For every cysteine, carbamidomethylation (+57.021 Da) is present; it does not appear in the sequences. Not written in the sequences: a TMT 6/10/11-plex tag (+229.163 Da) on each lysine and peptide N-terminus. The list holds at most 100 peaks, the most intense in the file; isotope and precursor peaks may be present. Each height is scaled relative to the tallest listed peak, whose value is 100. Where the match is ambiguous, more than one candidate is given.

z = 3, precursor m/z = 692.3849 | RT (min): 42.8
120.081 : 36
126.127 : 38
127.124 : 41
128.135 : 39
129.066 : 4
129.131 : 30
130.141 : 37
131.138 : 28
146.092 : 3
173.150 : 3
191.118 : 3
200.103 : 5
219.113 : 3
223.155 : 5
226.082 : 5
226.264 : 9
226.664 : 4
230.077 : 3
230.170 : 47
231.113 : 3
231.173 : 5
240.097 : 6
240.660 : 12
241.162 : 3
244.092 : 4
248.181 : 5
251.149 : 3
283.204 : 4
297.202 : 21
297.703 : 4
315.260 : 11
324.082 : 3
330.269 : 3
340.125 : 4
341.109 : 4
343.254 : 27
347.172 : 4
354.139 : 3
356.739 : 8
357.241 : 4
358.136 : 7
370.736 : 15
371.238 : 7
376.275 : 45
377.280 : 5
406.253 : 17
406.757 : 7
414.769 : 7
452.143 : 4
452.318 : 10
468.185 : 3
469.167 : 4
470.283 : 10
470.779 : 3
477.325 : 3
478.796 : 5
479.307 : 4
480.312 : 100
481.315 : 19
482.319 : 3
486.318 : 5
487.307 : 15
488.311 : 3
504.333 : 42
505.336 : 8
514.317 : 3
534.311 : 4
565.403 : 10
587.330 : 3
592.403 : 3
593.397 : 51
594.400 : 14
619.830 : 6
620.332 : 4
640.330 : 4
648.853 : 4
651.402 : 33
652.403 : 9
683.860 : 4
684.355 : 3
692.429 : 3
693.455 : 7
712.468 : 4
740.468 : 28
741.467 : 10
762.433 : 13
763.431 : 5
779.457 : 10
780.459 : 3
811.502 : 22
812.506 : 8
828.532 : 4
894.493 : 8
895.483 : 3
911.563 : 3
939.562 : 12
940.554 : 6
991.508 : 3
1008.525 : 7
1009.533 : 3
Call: IHIFAQQNDQFQK (confidence 99%)
PTMs: only the fixed ones | Protein's organism: Homo sapiens | Neutral mass: 2074.133 Da
Marked peaks: immonium F (120.081) | reporter (126.127) | reporter (127.124) | reporter (128.135) | reporter (129.131) | reporter (130.141) | reporter (131.138) | internal-FA-CO (191.118) | internal-AQ (200.103) | internal-FA (219.113) | internal-HI-CO (223.155) | internal-ND (230.077) | tag ion (230.170) | tag ion 13C (231.173) | b2++ (240.660) | b2++ 13C (241.162) | internal-DQ (244.092) | internal-HI (251.149) | b3++ (297.202) | b3++ 13C (297.703) | a1 (315.260) | b1 (343.254) | internal-FAQ (347.172) | internal-QND (358.136) | b4++ (370.736) | b4++ 13C (371.238) | y1 (376.275) | y1 13C (377.280) | b5++ (406.253) | b5++ 13C (406.757) | a2 (452.318) | b6++ (470.283) | b2 (480.312) | b2 13C (481.315) | b2 13C2 (482.319) | y2-NH3 (487.307) | y2-NH3 13C (488.311) | y2 (504.333) | y2 13C (505.336) | b7++ (534.311) | a3 (565.403) | b3 (593.397) | b3 13C (594.400) | b9-NH3++ (640.330) | b9++ (648.853) | y3 (651.402) | y3 13C (652.403) | a4 (712.468) | b4 (740.468) | b4 13C (741.467) | y4-NH3 (762.433) | y4-NH3 13C (763.431) | y4 (779.457) | y4 13C (780.459) | b5 (811.502) | b5 13C (812.506) | y5 (894.493) | a6 (911.563) | b6 (939.562) | y6-NH3 (991.508) | y6 (1008.525) | y6 13C (1009.533)

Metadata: The sample material stems from Homo sapiens. Enzyme used for proteolysis: trypsin. The peptide ions were fragmented by HCD; the mass spectrometer was Orbitrap Fusion.